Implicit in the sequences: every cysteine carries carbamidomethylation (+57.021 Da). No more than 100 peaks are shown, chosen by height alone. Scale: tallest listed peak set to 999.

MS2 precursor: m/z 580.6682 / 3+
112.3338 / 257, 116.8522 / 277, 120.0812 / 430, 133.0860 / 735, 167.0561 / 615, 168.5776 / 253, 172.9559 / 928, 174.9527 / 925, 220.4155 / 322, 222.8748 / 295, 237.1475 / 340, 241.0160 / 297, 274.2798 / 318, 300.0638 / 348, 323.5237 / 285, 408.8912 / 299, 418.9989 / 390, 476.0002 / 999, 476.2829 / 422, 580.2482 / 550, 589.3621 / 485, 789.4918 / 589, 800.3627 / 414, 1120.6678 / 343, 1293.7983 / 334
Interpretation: QPLDVVAVESILSTLR 60% / another sequence or form 40%
Precursor neutral mass: 1738.983 Da
Assigned peaks: 476.2829 is y4+ | 589.3621 is y5+ | 789.4918 is y7+

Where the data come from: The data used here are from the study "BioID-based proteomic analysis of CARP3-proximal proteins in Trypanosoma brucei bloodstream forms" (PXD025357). Organism: Trypanosoma brucei. Conditions of this sample: material: cells; time: bloodstream form. The peptides come from proteins digested with trypsin. The peptides were measured on Q Exactive. These are deconvoluted peaks, so an ion of higher charge, the precursor included, can appear at its 1+ m/z.